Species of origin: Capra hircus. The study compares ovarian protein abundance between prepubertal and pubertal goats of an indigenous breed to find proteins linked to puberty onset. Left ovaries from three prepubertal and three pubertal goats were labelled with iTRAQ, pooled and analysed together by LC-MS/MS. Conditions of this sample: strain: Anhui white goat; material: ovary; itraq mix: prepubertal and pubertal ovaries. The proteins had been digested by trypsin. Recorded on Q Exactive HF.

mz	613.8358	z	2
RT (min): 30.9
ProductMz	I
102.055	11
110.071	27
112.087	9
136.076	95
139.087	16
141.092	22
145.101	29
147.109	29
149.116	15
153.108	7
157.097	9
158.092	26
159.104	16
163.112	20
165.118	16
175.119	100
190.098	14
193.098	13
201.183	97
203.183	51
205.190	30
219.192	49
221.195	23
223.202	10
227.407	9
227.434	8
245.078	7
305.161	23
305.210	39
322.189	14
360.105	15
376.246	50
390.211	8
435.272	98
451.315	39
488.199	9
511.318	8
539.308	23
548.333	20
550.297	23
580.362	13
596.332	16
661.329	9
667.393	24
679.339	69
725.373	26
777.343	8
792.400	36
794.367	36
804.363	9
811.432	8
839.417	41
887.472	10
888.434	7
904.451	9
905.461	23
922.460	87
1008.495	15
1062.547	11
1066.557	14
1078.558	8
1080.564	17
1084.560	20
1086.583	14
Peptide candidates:
  (itraq8)-KDEDLFR [moderate, 75%]
  K(itraq8)DEDLFR [very low, 20%]
Precursor neutral mass: 1225.657 Da
Fragment ions (first sequence):
102.06: immonium E
112.09: immonium R-NH3
158.09: y1-NH3
175.12: y1
305.16: y2-NH3
305.21: cleaved tag
322.19: y2
360.11: DED internal
435.27: y3
548.33: b2
550.30: y4
661.33: y5-H2O
679.34: y5
777.34: y6-NH3
792.40: b4
794.37: y6
887.47: b5-H2O